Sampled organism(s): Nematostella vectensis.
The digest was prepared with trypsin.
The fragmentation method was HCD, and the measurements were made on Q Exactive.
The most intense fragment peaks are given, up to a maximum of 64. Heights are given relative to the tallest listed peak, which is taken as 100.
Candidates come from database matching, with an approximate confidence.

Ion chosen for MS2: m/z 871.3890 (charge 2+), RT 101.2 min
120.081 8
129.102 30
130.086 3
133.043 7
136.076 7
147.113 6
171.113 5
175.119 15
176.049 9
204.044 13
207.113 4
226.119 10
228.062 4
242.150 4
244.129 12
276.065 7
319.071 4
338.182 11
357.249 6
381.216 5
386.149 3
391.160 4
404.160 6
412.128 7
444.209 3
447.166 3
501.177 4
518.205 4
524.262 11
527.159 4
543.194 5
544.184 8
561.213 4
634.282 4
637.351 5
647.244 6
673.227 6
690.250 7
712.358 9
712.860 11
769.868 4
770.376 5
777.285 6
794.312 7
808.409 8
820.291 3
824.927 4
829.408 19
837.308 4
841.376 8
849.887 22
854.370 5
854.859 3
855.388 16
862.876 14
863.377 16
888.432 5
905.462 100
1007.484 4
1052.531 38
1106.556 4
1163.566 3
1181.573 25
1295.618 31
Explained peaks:
y(1)+ 175.12
y(2)+ 338.18
y(3)+ 524.26
y(4)+ 637.35
y(6)+ 808.41
y(7)+ 905.46
y(8)+ 1052.53
y(9)+ 1181.57
y(10)+ 1295.62
y(11)++ 712.36
y(12)++ 769.87
b(1)+ 204.04
b(2)+ 319.07
b(3)+ 447.17
b(4)+ 561.21
b(5)+ 690.25
y(7)-NH3+ 888.43
y(9)-H2O+ 1163.57
b(4)-H2O+ 543.19
b(4)-NH3+ 544.18
b(5)-NH3+ 673.23
b(6)-NH3+ 820.29
a(1)+ 176.05
precursor-NH3++ 862.88
DK internal 244.13
NEF internal 391.16
imm(F) 120.08
imm(C(cam)) 133.04
imm(Y) 136.08
y(11)++ isotope 712.86
y(12)++ isotope 770.38
precursor-NH3++ isotope 863.38
Top candidate: [+43.0058]-C[+57.0215]DKNEFPGNLWYR
Reliability: 90%
Formula: C77H108N22O23S | Theoretical neutral mass: 1740.7678 Da | Error: -2.5 ppm | Neutral mass: 1740.763 Da